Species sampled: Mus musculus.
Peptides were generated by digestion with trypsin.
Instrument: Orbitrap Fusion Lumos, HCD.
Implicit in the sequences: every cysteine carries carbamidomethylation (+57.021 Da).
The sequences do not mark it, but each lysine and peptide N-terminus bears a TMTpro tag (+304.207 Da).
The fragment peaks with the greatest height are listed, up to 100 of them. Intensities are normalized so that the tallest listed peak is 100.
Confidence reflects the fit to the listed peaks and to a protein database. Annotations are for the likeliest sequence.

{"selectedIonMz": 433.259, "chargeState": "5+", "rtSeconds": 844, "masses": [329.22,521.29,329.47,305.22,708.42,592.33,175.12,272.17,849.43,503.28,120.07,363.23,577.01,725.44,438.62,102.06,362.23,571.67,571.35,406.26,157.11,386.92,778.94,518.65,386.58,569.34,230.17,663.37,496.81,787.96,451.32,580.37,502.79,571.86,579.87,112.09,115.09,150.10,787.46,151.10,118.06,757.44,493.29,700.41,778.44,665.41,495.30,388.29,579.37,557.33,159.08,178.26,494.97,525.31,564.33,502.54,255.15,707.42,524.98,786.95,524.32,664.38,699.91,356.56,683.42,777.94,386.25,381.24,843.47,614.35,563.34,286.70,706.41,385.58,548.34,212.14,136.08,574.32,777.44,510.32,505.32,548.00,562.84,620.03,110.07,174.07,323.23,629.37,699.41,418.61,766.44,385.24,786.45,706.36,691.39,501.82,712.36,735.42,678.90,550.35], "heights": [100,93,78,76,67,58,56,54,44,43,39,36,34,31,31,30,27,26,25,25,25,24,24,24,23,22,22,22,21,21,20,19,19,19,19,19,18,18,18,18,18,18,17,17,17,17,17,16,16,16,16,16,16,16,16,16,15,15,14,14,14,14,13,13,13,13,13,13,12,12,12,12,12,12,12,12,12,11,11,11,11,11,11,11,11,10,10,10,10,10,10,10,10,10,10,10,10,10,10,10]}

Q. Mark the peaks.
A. 175.12 is y1 +R, 272.17 is y2 +P, 725.44 is y6, 363.23 is y6²⁺, 438.62 is y8³⁺ +KR, 524.32 is y11³⁺ +AAD, 548.00 is y12³⁺ +A, 577.01 is y13³⁺ +S, 521.29 is b2 +ES, 592.33 is b3 +A, 663.37 is b4 +A, 849.43 is b6 +AD, 157.11 is y1-H2O, 255.15 is y2-NH3, 510.32 is y4-NH3, 708.42 is y6-NH3, 503.28 is b2-H2O, 574.32 is b3-H2O, 406.26 is a1, 493.29 is a2, 564.33 is a3, 102.06 is imm. E, 112.09 is imm. R-NH3, 305.22 is intact tag, 548.34 is y12³⁺ iso1

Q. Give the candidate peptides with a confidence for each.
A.
* ESAAADKRPTVRPR (99%)

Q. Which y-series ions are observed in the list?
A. y1, y2, y6, y8, y11, y12 and y13.

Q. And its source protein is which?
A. NADH dehydrogenase [ubiquinone] iron-sulfur protein 3, mitochondrial (Ndufs3, Q9DCT2), residues 36 to 49.

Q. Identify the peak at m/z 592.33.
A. The signal at m/z 592.33 is annotated b3: the first 3 residues (ESA), charge 1+.